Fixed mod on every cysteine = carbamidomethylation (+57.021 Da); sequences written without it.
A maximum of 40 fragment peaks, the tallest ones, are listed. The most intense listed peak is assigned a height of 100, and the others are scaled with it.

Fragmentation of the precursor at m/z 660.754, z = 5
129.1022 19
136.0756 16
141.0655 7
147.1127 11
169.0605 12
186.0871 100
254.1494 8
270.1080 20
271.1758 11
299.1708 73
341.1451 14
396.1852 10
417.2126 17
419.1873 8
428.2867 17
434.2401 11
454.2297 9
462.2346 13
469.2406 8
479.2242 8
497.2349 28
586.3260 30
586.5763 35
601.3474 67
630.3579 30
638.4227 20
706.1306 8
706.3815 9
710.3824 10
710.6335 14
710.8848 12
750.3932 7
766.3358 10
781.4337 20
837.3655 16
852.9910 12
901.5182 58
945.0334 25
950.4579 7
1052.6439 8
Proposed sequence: ANLYPPSNTPGDALSPGGGLRPN(deam)GQTKPLPALK (prob. 90%)
Mods: deamidation on N23
Theoretical neutral mass: 3298.7310 Da
Explained intensity: 74%
Backbone bonds with an ion: 11 of 32
From protein: Egl nine homolog 1 (EGLN1, Q9GZT9)
Position in protein: 160-192
Order not shown by the fragments: A1-N2, P5-T9, P10-L14, G17-N23, G24-K27, P28-L29, P30-L32
Fragment assignments: 129.10: y1-H2O, 136.08: imm(Y), 147.11: y1, 169.06: b2-NH3, 186.09: b2, 270.11: int(PGD), 271.18: a3, 299.17: b3, 341.15: int(PGDA), 396.19: int(PPSN), 428.29: y4, 434.24: a4, 454.23: int(PGDAL), 462.23: b4, 497.23: int(PPSNT), 601.35: y18+++, 630.36: y19+++, 638.42: y6, 781.43: y24+++, 852.99: y17++, 901.52: y18++, 945.03: y19++, 1052.64: y10

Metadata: Organism of origin: Homo sapiens. Experimental condition: strain: HEK293T; medium: DMEM with 10% fetal calf serum and 2 mM glutamine; method: Q Exactive, HCD, label-free. enzyme=trypsin. The technique used to fragment the peptides was HCD.